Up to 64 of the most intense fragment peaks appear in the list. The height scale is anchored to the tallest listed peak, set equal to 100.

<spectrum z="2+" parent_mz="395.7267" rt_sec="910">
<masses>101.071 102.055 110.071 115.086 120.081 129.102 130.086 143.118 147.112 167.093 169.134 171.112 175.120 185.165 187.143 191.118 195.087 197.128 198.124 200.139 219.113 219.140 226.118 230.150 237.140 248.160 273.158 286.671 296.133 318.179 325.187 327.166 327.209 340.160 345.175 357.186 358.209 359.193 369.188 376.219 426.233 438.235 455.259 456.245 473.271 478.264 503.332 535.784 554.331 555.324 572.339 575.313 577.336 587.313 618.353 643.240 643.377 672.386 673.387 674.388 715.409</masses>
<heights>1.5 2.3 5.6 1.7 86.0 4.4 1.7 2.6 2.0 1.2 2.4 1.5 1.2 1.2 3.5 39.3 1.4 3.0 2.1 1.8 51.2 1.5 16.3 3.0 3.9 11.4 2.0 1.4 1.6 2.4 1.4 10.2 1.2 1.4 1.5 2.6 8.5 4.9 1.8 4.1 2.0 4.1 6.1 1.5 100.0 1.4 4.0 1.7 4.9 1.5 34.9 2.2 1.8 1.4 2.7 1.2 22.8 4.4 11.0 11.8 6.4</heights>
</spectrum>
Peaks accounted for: {"y4": 473.271, "F immonium": 120.081, "b2": 219.113, "a2": 191.118, "y5": 572.339, "y6": 643.377, "internal PQ": 226.118, "y2": 248.160, "internal PQT": 327.166, "y3-H2O": 358.209, "y4-H2O": 455.259, "y5-H2O": 554.331, "y3-NH3": 359.193, "y1-H2O": 129.102, "y3": 376.219, "y4²⁺": 237.140, "y2-H2O": 230.150, "internal VP": 197.128, "internal AV-CO": 143.118, "b3": 318.179, "internal VP-CO": 169.134, "internal PQ-CO": 198.124, "y1": 147.112, "internal VPQT": 426.233, "y1-NH3": 130.086, "y4-NH3": 456.245, "internal AV": 171.112, "Q immonium": 101.071, "internal VPQ": 325.187, "y5²⁺": 286.671}
Putative peptide: FAVPQTK
ID confidence: firm, 99%
Could also be: none
PTMs: none | Elemental formula: C37H59N9O10 | Theoretical neutral mass: 789.4385 Da | Matched intensity: 83% | Bonds covered: 6 of 6 | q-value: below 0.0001 | Precursor neutral mass: 789.439 Da | Order taken from the database: none
Apparently also in the isolation window: KNNPEAVIPDSRLK, 4+, precursor 395.97. Ions: b3 357.186, y4 503.332, y5 618.353, y6 715.409

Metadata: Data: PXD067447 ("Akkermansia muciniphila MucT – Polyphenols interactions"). Sample origin: Akkermansia muciniphila ATCC BAA-835. Sample details: strain: MucT (ATCC BAA-835); material: cells; medium: basal medium; treatment: vehicle control; time: 21 h. Peptides were generated by digestion with trypsin. Precursors were fragmented using HCD; instrument: Orbitrap Exploris 480.